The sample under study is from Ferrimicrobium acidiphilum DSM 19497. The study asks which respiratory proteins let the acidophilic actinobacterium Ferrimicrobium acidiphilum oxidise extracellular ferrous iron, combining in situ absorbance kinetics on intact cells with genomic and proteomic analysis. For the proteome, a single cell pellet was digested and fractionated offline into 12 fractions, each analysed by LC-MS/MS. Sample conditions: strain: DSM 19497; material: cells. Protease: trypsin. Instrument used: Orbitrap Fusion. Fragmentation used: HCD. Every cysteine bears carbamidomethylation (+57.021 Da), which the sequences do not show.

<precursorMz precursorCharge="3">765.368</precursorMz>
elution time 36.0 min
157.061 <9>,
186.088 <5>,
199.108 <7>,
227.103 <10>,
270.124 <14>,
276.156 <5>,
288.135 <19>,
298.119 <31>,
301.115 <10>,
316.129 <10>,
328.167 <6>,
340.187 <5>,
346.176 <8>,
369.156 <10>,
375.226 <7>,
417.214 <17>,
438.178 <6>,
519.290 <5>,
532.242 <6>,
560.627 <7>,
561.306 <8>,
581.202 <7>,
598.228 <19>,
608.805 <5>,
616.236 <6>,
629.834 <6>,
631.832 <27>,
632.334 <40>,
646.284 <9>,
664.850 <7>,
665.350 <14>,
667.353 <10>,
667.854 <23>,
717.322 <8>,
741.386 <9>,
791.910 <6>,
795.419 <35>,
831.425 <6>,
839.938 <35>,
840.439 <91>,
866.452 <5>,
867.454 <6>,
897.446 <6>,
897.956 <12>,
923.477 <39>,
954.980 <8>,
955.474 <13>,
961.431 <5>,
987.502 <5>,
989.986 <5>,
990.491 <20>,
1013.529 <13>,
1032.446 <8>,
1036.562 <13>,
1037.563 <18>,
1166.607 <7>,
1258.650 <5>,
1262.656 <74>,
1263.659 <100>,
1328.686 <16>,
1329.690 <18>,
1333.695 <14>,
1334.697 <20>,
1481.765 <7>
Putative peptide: EWANDPTFAPELGAPHWVEK
How sure: 0.99
Next best: none found
Mods: none | Matched intensity: 59% | Bond coverage: 12 of 19 | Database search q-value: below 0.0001 | Organism: Ferrimicrobium acidiphilum | Neutral mass: 2293.082 Da
Marked peaks:
ion	m/z
y2	276.156
a2	288.135
b2-H2O	298.119
internal AND	301.115
b2	316.129
internal PTF-H2O	328.167
internal PEL	340.187
internal PTF	346.176
b3-H2O	369.156
y3	375.226
internal PTFA	417.214
y4	561.306
b5-H2O	598.228
b5	616.236
y11^2+	631.832
y11^2+ isotope	632.334
y12^2+	667.353
y6	795.419
y15-NH3^2+	831.425
y15^2+	839.938
y7	866.452
y16^2+	897.446
y8	923.477
y18^2+	989.986
b9	1032.446
y9	1036.562
y11	1262.656
y11 isotope	1263.659
y12	1333.695
y12 isotope	1334.697